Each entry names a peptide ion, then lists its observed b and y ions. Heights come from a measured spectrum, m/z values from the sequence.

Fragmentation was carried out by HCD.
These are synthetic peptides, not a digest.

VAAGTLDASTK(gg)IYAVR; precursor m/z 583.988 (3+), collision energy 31
171.113 : 999 b2+, 508.288 : 789 y4+, 621.372 : 579 y5+, 1051.589 : 569 y8+
1237.654 : 480 y10+, 790.426 : 470 y14++, 1122.627 : 420 y9+, 345.224 : 380 y3+
863.510 : 330 y6+, 175.119 : 320 y1+, 825.944 : 320 y15++, 964.557 : 270 y7+
754.907 : 210 y13++, 242.150 : 150 b3+, 274.187 : 150 y2+, 726.396 : 140 y12++
675.872 : 130 y11++, 619.330 : 120 y10++, 628.330 : 100 b7+, 526.298 : 90 y8++
1350.738 : 90 y11+, 561.817 : 70 y9++, 432.259 : 50 y6++, 400.219 : 40 b5+
482.782 : 40 y7++

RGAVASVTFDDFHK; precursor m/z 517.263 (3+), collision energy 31
542.305 : 999 b6+, 641.373 : 599 b7+, 909.410 : 579 y7+, 808.362 : 500 y6+
661.294 : 450 y5+, 455.272 : 320 b5+, 384.235 : 230 b4+, 455.209 : 230 y7++
742.421 : 170 b8+, 371.714 : 160 b8++, 147.113 : 150 y1+, 284.172 : 150 y2+
404.685 : 150 y6++, 431.240 : 140 y3+, 546.267 : 140 y4+, 271.656 : 60 b6++
285.167 : 40 b3+, 228.140 : 30 b5++, 1008.479 : 30 y8+, 321.190 : 20 b7++
504.743 : 20 y8++, 1095.510 : 20 y9+, 273.637 : 10 y4++, 1119.543 : 10 b11+

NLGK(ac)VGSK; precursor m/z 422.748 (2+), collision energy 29
617.362 : 999 y6+, 228.134 : 200 b2+, 291.166 : 200 y3+, 390.235 : 180 y4+
560.340 : 80 y5+, 730.446 : 70 y7+, 365.727 : 50 y7++, 234.145 : 40 y2+
147.113 : 30 y1+, 285.156 : 20 b3+

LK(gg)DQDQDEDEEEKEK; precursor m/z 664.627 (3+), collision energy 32
906.405 : 999 y7+, 818.826 : 849 y13++, 1150.475 : 759 y9+, 714.342 : 539 b5+
1035.448 : 529 y8+, 791.378 : 440 y6+, 404.250 : 420 y3+, 939.895 : 370 y14++
662.336 : 360 y5+, 356.229 : 330 b2+, 533.293 : 310 y4+, 957.427 : 310 b7+
453.706 : 270 y7++, 471.256 : 230 b3+, 147.113 : 200 y1+, 601.252 : 200 b9++
479.217 : 160 b7++, 1393.560 : 150 y11+, 357.674 : 130 b5++

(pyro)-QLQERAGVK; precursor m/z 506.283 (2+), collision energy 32
865.453 : 999 b8+, 147.113 : 669 y1+, 766.384 : 609 b7+, 659.383 : 250 y6+
353.182 : 230 b3+, 530.341 : 180 y5+, 394.225 : 150 y7++, 225.123 : 130 b2+
638.326 : 130 b5+, 246.181 : 120 y2+, 303.203 : 110 y3+, 374.240 : 90 y4+
787.442 : 80 y7+, 709.363 : 70 b6+, 319.666 : 60 b5++, 383.696 : 40 b7++
450.767 : 40 y8++, 330.195 : 30 y6++

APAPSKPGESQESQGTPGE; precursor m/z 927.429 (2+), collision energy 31
302.135 : 999 y3+, 1552.724 : 280 b16+, 1394.655 : 80 b14+, 169.097 : 70 b2+
552.314 : 70 b6+, 1179.564 : 70 b12+, 403.182 : 60 y4+, 776.866 : 60 b16++
240.134 : 50 b3+, 1266.596 : 50 b13+, 205.082 : 40 y2+, 807.866 : 40 y16++
835.431 : 40 b9+, 1302.544 : 40 y13+, 1451.676 : 40 b15+, 726.342 : 30 b15++
1050.521 : 30 b11+, 424.219 : 20 b5+, 588.262 : 20 y6+, 675.294 : 20 y7+
697.831 : 20 b14++, 759.339 : 20 y15++, 922.463 : 20 b10+, 1517.671 : 20 y15+
1614.724 : 20 y16+, 148.060 : 10 y1+, 460.204 : 10 y5+, 590.286 : 10 b12++
633.802 : 10 b13++, 853.903 : 10 b18++

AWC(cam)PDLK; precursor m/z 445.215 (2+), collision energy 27
632.307 : 999 y5+, 258.124 : 430 b2+, 472.277 : 380 y4+, 260.197 : 280 y2+
409.697 : 110 y6++, 418.154 : 90 b3+, 375.224 : 70 y3+, 147.113 : 60 y1+
818.387 : 60 y6+, 316.657 : 40 y5++

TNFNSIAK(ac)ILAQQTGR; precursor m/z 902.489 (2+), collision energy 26
1127.653 : 999 y10+, 773.426 : 659 y7+, 660.342 : 619 y6+, 886.510 : 529 y8+
1056.616 : 460 y9+, 589.305 : 330 y5+, 1240.737 : 220 y11+, 1327.769 : 210 y12+
216.098 : 190 b2+, 461.247 : 190 y4+, 1441.812 : 140 y13+, 333.188 : 130 y3+
1031.552 : 120 b9+, 232.140 : 110 y2+, 918.468 : 110 b8+, 564.241 : 100 b5+
363.166 : 90 b3+, 677.325 : 90 b6+, 477.209 : 80 b4+, 1144.636 : 80 b10+
748.362 : 60 b7+, 1215.673 : 40 b11+, 794.944 : 30 y14++, 1588.881 : 30 y14+
175.119 : 20 y1+